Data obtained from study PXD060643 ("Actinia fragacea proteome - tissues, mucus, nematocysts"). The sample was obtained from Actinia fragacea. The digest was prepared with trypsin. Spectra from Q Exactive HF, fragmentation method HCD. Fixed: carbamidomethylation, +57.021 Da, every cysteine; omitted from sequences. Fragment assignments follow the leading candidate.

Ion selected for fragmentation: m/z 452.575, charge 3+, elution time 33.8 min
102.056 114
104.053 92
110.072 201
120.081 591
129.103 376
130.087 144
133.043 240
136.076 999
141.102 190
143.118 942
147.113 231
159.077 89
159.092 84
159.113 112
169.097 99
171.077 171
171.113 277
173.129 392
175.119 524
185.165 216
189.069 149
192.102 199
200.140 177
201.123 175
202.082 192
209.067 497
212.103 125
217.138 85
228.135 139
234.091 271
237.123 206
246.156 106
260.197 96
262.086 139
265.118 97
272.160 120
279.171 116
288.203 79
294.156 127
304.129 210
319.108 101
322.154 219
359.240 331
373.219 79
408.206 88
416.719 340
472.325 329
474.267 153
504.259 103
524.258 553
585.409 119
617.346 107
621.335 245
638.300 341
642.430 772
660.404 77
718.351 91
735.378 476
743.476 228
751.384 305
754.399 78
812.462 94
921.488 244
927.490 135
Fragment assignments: 175.12 is y1 +R | 524.26 is y4 +PHD | 638.30 is y5 +N | 751.38 is y6 +L | 921.49 is y8 +GL | 171.11 is b2 +AV | 143.12 is a2 | 272.16 is int(TGL) | 110.07 is imm. H | 136.08 is imm. Y
Shortlist:
- AVYTGLLNPHDR, 99%
PTMs: none; Calculated mass: 1354.6993 Da; From protein: Serine hydroxymethyltransferase (LOC116294984, A0A6P8HQA2); Position in protein: 119-130; Observed mass: 1354.703 Da; Peptide ends: one end was not made by the enzyme